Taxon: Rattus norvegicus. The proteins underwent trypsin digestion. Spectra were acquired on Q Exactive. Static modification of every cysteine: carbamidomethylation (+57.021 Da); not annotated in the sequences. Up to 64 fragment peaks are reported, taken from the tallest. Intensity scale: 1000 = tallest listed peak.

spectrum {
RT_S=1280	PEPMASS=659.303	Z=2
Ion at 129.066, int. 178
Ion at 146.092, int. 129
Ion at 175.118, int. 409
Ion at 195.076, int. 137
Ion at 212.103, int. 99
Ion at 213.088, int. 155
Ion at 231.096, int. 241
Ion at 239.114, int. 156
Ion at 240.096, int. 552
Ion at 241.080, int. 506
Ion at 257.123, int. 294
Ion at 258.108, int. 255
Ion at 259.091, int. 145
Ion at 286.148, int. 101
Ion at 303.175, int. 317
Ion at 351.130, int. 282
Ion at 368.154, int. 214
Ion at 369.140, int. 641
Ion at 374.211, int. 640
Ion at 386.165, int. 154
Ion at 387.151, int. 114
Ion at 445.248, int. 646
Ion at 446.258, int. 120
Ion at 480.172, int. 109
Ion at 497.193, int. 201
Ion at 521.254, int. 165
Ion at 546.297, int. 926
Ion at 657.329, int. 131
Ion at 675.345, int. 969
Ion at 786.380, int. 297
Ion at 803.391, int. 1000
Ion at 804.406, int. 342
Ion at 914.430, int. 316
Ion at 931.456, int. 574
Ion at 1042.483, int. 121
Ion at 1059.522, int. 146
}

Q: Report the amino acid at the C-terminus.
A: It is arginine (R).

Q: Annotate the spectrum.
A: y1 +R (175.118); y2 +Q (303.175); y3 +A (374.211); y4 +A (445.248); y5 +T (546.297); y6 +E (675.345); y7 +Q (803.391); y8 +Q (931.456); y9 +Q (1059.522); b2 +EE (259.091); b3 +Q (387.151); y2-NH3 (286.148); y6-H2O (657.329); y7-NH3 (786.380); y8-NH3 (914.430); y9-NH3 (1042.483); y9-H2O^2 (521.254); b2-H2O (241.080); b3-H2O (369.140); b4-H2O (497.193); a2 (231.096); internal EQ-H2O (240.096); internal QQ (257.123); internal EQ (258.108); internal EQQ-H2O (368.154); internal EQQ (386.165)

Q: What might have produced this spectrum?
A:
#1 EEQQQETAAQR, probability 0.99

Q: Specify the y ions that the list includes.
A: y1, y2, y3, y4, y5, y6, y7, y8 and y9.

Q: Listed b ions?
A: b2 and b3.

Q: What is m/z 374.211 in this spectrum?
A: The peak at m/z 374.211 is assigned to y3, which represents the last 3 residues (AQR), charge 1+.

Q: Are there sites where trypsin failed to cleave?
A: There are none.